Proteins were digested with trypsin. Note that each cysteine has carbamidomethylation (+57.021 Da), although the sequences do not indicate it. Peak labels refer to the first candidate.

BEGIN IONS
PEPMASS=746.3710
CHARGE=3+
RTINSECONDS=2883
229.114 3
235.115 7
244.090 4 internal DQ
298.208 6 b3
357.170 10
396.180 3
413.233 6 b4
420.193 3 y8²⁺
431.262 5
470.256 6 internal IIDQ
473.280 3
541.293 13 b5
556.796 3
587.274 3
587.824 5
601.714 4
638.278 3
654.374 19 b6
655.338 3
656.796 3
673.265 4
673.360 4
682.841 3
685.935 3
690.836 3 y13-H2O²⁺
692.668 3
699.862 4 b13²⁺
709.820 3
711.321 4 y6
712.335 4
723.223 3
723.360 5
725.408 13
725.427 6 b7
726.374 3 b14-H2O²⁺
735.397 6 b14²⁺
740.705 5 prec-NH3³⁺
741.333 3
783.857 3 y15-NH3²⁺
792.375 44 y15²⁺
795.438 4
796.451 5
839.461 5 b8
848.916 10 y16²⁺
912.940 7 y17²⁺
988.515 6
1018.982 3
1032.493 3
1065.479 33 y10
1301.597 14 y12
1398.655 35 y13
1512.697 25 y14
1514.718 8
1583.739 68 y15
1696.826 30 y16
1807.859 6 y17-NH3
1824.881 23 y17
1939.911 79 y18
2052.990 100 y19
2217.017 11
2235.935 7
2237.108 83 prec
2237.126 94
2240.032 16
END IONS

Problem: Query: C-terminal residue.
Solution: Lysine, K.

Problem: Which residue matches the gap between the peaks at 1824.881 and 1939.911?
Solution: The residue mass of aspartate (D) is 115.027, which matches the gap of 115.030.

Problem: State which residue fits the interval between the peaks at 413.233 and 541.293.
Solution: The observed gap, 128.060, agrees with the residue mass of glutamine (Q), 128.059.

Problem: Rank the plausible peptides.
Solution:
* AIIDQIANPHVPEAGETYNGK (99%)